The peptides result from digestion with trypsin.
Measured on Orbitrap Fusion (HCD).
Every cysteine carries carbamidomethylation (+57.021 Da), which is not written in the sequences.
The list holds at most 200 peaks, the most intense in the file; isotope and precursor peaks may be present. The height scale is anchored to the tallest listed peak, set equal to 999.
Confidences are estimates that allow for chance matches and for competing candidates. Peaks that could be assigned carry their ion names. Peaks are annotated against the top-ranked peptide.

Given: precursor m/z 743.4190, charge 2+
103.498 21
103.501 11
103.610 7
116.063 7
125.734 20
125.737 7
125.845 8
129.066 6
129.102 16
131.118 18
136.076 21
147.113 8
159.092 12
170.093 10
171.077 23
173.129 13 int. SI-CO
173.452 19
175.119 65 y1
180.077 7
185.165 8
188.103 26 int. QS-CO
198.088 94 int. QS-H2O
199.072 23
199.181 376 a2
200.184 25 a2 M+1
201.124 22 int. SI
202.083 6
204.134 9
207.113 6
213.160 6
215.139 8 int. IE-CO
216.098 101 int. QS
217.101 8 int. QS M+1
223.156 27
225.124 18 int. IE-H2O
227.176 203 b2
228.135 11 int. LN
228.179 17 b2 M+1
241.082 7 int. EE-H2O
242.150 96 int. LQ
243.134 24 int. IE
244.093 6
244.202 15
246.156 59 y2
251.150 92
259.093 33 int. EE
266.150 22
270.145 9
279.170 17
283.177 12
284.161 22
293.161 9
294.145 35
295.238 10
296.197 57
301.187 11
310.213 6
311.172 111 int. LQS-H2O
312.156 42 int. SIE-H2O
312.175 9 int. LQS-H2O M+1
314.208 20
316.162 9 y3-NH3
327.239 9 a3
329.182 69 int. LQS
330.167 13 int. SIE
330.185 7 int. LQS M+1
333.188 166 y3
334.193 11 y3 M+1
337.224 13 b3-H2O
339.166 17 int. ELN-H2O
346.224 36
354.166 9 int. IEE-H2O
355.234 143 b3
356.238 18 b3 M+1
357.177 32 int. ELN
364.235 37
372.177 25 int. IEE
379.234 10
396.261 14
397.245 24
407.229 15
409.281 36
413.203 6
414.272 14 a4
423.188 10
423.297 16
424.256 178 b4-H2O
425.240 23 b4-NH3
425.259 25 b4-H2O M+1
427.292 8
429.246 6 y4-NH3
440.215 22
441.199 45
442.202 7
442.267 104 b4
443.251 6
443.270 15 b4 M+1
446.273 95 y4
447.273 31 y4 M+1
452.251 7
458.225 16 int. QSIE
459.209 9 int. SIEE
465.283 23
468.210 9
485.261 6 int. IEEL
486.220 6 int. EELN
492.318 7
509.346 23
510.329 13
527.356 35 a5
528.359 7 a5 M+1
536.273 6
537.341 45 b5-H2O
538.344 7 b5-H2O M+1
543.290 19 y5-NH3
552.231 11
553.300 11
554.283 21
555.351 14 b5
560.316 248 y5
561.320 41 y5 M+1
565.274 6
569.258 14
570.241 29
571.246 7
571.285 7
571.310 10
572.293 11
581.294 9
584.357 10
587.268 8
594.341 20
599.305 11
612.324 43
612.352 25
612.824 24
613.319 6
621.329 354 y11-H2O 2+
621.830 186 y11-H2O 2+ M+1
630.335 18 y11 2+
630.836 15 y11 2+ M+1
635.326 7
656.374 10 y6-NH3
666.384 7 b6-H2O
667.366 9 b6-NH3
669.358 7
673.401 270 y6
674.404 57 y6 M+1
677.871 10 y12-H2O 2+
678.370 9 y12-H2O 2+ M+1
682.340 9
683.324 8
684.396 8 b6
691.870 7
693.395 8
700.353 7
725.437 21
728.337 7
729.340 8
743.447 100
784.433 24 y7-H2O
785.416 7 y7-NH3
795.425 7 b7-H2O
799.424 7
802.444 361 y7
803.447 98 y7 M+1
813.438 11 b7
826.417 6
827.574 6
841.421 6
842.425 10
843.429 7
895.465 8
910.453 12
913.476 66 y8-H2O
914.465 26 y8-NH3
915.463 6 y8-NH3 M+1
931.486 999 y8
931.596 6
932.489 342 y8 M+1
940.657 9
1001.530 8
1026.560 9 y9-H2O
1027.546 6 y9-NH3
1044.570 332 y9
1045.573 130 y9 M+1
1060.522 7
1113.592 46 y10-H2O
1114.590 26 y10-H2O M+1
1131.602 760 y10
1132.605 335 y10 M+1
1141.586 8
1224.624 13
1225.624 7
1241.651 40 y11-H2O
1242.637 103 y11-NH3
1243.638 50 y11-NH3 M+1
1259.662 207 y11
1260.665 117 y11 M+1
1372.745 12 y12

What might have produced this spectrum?
LLQSIEELNLSAR - 99%

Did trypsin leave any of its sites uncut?
It has none.

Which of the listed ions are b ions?
b2, b3, b4, b5, b6 and b7.

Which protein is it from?
DNA-directed RNA polymerase subunit alpha (rpoA, A0A2D3WEU9, Sulfurospirillum cavolei), residues 250 to 262 (shared; other genes: 1).

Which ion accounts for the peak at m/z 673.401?
You are looking at y6 at m/z 673.401, which corresponds to the last 6 residues (LNLSAR), charge 1+.